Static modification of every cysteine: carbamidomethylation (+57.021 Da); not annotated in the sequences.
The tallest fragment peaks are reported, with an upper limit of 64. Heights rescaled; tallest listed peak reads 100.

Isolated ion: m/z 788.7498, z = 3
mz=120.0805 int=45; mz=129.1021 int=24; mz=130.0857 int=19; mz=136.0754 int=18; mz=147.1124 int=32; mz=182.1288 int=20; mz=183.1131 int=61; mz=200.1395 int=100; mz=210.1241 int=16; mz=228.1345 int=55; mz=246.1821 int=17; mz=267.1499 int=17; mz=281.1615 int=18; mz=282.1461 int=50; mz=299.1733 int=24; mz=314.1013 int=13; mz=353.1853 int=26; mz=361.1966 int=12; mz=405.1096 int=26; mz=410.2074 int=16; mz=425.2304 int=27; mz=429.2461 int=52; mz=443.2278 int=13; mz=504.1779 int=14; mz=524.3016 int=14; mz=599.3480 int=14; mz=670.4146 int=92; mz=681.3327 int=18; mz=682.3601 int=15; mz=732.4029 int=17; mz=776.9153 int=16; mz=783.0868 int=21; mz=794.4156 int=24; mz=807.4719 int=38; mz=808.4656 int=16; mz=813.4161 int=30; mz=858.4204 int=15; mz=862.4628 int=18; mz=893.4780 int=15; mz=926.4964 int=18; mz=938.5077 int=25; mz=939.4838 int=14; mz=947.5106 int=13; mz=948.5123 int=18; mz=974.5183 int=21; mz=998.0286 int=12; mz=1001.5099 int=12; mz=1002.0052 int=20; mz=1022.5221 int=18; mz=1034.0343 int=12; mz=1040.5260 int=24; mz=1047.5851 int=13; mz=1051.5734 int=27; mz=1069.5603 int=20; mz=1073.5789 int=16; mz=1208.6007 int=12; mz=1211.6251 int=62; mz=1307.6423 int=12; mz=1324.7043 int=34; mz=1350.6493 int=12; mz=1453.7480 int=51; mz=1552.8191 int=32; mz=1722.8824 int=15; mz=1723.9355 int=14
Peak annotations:
129.1021	y1-H2O
130.0857	y1-NH3
147.1124	y1
200.1395	a2
210.1241	b2-H2O
228.1345	b2
246.1821	y2
281.1615	b3-H2O
282.1461	b3-NH3
299.1733	b3
353.1853	b4-NH3
410.2074	b5-NH3
670.4146	y6
681.3327	b9-H2O
776.9153	y13 2+
783.0868	prec-NH3 3+
794.4156	b10-H2O
807.4719	y7
893.4780	b11-H2O
938.5077	y8
998.0286	y19 2+
1001.5099	b20-H2O 2+
1002.0052	b20-NH3 2+
1022.5221	b12-H2O
1040.5260	b12
1211.6251	y10
1324.7043	y11
1453.7480	y12
1552.8191	y13
Assignment: QVAAGGSAGLVEICLMHPLDVVK
Assignment confidence: near certain, 99%
Mods: only the fixed ones; Chemical formula: C103H174N28O31S2; Intensity explained: 57%; Cleavages seen: 12 of 22; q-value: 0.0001; Measured neutral mass: 2363.228 Da; Stretches of unproven order: Q1-V2, G5-L10, C14-L15, P18-V21

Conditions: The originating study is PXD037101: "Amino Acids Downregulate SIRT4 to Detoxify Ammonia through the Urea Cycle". Species sampled: Mus musculus. The study asks how amino acids regulate ammonia removal and shows that SIRT4 removes lysine carbamylation from ornithine transcarbamylase (OTC K307) to inactivate it. These two runs are carbamyl-lysine-enriched peptide analyses of mouse liver, used to screen for carbamylated proteins. Sample conditions: material: liver; extract: carbamyl-lysine peptide immunoenrichment. The protease here was trypsin. For these measurements the instrument was Orbitrap Fusion Lumos and fragmentation was done by HCD.